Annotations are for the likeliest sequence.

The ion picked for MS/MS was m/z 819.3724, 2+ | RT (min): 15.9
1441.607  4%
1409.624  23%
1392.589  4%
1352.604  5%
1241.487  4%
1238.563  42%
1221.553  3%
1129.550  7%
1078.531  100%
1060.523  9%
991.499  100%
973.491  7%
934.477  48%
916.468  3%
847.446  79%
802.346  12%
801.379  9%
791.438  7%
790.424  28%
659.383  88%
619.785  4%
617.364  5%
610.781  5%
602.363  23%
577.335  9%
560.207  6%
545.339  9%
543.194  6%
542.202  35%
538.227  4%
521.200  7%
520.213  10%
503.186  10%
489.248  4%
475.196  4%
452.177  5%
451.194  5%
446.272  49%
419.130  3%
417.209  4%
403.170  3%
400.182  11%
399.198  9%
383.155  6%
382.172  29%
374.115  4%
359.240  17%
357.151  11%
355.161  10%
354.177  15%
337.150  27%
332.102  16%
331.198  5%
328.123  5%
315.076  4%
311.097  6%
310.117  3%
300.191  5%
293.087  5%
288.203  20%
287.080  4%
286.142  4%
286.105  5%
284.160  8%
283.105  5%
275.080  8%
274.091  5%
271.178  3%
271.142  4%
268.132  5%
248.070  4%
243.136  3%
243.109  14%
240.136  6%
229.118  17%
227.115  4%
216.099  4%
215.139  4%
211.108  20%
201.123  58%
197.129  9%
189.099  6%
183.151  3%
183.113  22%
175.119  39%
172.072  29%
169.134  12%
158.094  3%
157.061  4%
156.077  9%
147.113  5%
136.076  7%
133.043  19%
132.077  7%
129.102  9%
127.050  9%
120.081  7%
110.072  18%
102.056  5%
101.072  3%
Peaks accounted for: 175.119: y1, 288.203: y2, 359.240: y3, 446.272: y4, 545.339: y5, 602.363: y6, 659.383: y7, 790.424: y8, 847.446: y9, 934.477: y10, 991.499: y11, 1078.531: y12, 1238.563: y13, 619.785: y13^2, 1352.604: y14, 1409.624: y15, 229.118: b2, 286.142: b3, 400.182: b4, 158.094: y1-NH3, 271.178: y2-NH3, 916.468: y10-H2O, 973.491: y11-H2O, 1060.523: y12-H2O, 610.781: y13-H2O^2, 1392.589: y15-NH3, 211.108: b2-H2O, 268.132: b3-H2O, 382.172: b4-H2O, 383.155: b4-NH3, 542.202: b5-H2O, 102.056: a1, 201.123: a2, 172.072: internal GN, 248.070: internal C[Carbamidomethyl]S, 271.142: internal VGN, 275.080: internal NC[Carbamidomethyl], 332.102: internal GNC[Carbamidomethyl], 133.043: imm C(cam)
Candidate: EVGNC[Carbamidomethyl]SGSGMGGVSALR 99%
Modified residues: carbamidomethylation on C5
Elemental formula: C63H108N22O25S2
Share of listed intensity explained: 69%
Protein match: Fatty acid synthase subunit alpha (FAS2, P19097)
Taxon: Saccharomyces cerevisiae
Order not shown by the fragments: E1-V2

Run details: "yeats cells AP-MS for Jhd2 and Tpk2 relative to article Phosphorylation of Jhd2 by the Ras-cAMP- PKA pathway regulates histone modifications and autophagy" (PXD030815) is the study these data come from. Sample: Saccharomyces cerevisiae. Yeast grown in YPD to OD600 1.0; bead-beater lysis; anti-FLAG or IgG bead pull-down of tagged bait; on-bead reduction, alkylation, trypsin digestion; C18 desalting; nanoLC (PepMap C18, 70 min gradient) on Q Exactive HF, DDA; Proteome Discoverer search with phosphosites. Experimental condition: material: affinity-purified protein complexes from cell lysate; medium: YPD rich medium; time: grown to OD600 1.0; extract: anti-FLAG or IgG bead affinity purification, on-bead trypsin digest. Digestion enzyme: trypsin. The instrument was Q Exactive HF, and the fragmentation method was HCD.